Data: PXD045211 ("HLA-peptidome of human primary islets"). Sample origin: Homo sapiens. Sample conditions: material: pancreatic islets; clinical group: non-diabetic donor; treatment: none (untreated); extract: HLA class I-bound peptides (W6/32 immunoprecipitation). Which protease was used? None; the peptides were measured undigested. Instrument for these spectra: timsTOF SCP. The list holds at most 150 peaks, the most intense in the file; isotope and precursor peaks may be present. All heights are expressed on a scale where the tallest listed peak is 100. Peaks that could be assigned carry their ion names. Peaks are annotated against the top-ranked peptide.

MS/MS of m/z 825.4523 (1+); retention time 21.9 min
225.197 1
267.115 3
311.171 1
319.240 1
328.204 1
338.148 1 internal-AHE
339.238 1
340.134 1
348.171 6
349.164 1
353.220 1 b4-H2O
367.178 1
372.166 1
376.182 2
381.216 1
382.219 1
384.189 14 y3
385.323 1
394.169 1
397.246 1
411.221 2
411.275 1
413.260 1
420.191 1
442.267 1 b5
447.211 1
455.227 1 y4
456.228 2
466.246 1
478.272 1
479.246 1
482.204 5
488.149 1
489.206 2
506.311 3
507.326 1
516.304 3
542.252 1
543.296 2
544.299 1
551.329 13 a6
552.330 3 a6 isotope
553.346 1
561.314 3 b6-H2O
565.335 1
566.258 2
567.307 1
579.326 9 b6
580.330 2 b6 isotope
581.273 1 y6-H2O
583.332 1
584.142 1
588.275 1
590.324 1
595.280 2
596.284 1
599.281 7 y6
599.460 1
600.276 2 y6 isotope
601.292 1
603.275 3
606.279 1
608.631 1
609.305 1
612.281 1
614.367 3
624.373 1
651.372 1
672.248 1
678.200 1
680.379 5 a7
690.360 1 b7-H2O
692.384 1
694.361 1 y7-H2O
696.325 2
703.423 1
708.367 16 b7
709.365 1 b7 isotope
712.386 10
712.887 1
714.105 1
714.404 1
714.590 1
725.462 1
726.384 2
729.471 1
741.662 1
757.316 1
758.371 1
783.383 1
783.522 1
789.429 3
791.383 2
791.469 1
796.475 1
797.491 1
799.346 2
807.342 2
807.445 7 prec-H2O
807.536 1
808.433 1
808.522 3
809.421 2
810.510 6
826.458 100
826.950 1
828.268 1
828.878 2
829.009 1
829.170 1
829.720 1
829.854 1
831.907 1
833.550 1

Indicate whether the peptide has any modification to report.
Nope.

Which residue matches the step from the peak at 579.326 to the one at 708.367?
It works out to 129.041, which fits glutamate (E) (residue mass 129.043).

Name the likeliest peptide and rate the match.
* LLGSAHEV: 99%

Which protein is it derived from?
Spectrin alpha chain, non-erythrocytic 1 (SPTAN1, Q13813), residues 1228 to 1235.

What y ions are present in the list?
y3, y4 and y6.

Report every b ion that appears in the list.
b5, b6 and b7.